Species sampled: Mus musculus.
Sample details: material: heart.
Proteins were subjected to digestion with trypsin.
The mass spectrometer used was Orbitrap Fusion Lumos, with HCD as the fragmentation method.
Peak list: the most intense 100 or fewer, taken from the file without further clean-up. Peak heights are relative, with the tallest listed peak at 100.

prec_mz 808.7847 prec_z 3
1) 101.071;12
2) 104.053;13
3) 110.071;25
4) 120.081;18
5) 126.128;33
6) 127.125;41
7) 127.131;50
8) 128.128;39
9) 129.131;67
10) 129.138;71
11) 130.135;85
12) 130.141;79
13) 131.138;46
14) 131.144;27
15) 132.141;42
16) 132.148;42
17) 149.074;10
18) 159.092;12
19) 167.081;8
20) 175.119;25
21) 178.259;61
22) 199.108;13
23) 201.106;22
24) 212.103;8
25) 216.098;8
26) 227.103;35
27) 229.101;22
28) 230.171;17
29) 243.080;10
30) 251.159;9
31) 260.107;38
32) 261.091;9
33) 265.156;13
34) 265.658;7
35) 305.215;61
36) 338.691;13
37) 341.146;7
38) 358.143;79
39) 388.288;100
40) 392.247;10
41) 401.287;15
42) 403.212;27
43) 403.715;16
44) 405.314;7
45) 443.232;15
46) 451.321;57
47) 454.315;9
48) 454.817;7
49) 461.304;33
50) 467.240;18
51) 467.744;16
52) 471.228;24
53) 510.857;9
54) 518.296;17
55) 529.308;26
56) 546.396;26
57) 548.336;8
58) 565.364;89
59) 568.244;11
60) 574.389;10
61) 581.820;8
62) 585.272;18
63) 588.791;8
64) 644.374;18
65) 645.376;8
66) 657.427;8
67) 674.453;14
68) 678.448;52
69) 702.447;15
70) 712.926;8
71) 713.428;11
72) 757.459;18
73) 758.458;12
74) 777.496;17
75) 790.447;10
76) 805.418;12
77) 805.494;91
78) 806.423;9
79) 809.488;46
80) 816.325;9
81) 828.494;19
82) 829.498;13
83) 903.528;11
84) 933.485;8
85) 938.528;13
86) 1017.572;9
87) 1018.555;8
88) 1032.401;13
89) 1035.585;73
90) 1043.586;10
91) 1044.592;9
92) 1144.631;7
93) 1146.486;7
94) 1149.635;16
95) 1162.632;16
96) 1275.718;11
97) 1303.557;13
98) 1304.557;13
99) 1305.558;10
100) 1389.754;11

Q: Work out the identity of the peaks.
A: 451.321 -> y1 +K[TMTpro], 565.364 -> y2 +N, 678.448 -> y3 +L, 938.528 -> y5 +EM, 1035.585 -> y6 +P, 518.296 -> y6^2, 1149.635 -> y7 +N, 260.107 -> b2 +MQ, 805.494 -> b4 +LK[TMTpro], 1162.632 -> b7 +PME, 581.820 -> b7^2, 1275.718 -> b8 +I, 1389.754 -> b9 +N, 548.336 -> y2-NH3, 1017.572 -> y6-H2O, 1018.555 -> y6-NH3, 243.080 -> b2-NH3, 777.496 -> a4, 341.146 -> int(NPE), 358.143 -> int(PME), 471.228 -> int(PMEI), 585.272 -> int(PMEIN), 674.453 -> int(QLK[TMTpro]), 790.447 -> int(K[TMTpro]PME), 101.071 -> Imm-Q, 104.053 -> Imm-M, 305.215 -> tag ion, 126.128 -> reporter ion, 127.125 -> reporter ion, 127.131 -> reporter ion, 128.128 -> reporter ion, 129.131 -> reporter ion, 129.138 -> reporter ion, 130.135 -> reporter ion, 130.141 -> reporter ion, 131.138 -> reporter ion, 131.144 -> reporter ion, 132.141 -> reporter ion, 132.148 -> reporter ion

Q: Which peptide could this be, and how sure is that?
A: MQLK[TMTpro]PMEINPEMLNK[TMTpro] [secure, 99%]